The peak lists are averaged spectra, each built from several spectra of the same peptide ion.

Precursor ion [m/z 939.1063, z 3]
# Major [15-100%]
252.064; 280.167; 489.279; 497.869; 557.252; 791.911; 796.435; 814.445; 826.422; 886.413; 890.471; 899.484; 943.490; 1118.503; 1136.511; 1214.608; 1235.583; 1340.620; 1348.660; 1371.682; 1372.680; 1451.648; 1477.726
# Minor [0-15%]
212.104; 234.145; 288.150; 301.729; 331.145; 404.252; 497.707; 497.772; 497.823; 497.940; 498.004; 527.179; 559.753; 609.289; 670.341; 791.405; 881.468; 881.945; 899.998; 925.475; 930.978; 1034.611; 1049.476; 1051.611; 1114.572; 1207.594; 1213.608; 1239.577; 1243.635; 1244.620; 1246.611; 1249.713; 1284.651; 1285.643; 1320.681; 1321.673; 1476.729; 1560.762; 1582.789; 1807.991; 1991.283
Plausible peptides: {"RMPGDLSEYSVIQT[Phospho]KEPMVAEGQVA": 0.90}
Matched intensity: 22%; Bond coverage: 9 of 24; Stretches of unproven order: R1-M2, P3-D5, S7-E8, T14-A25
Peak labels:
b11	1235.583
b10-H2O	1118.503
b12	1348.660
b8	886.413
b5	557.252
b10	1136.511
b10-H2O++	559.753
b13	1476.729
b6	670.341
b11-H2O++	609.289
a11	1207.594
b9	1049.476
b2	288.150
a12	1320.681

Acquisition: Organism: Escherichia coli. Fragmentation was done with HCD.